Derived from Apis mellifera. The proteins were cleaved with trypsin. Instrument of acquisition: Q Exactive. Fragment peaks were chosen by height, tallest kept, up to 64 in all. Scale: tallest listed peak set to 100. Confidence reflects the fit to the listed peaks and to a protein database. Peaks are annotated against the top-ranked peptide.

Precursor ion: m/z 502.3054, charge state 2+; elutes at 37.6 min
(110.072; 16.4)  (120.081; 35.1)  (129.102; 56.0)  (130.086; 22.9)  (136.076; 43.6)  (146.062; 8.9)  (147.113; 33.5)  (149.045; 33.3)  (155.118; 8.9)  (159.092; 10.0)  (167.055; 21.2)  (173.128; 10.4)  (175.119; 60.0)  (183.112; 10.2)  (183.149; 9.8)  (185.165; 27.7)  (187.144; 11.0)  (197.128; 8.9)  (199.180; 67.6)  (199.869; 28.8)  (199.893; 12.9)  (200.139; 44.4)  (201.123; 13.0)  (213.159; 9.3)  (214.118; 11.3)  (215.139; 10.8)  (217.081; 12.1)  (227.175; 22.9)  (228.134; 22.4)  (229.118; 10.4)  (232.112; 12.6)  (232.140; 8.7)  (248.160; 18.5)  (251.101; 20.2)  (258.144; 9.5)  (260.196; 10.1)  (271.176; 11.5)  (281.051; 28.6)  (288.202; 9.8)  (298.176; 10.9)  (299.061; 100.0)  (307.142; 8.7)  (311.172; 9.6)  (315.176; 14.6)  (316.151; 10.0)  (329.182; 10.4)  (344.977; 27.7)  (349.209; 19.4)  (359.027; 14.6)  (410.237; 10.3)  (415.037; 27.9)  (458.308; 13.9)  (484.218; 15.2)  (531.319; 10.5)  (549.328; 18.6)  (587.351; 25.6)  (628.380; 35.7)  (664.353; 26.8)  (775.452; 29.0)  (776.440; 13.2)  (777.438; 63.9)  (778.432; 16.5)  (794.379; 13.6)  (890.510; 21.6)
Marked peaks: 147.113 -> y1 | 248.160 -> y2 | 349.209 -> y3 | 549.328 -> y5 | 664.353 -> y6 | 777.438 -> y7 | 890.510 -> y8 | 227.175 -> b2 | 129.102 -> y1-H2O | 130.086 -> y1-NH3 | 531.319 -> y5-H2O | 199.180 -> a2 | 316.151 -> int LDS
Best match: ILLDSLTTK - 0.99
PTMs: none
Calculated monoisotopic mass: 1002.5961 Da
Precursor error: +0.1 ppm
Cleavages seen: 7 of 8
Species: Apis mellifera
Neutral mass: 1002.596 Da
Residues whose order the peaks leave open: S5-L6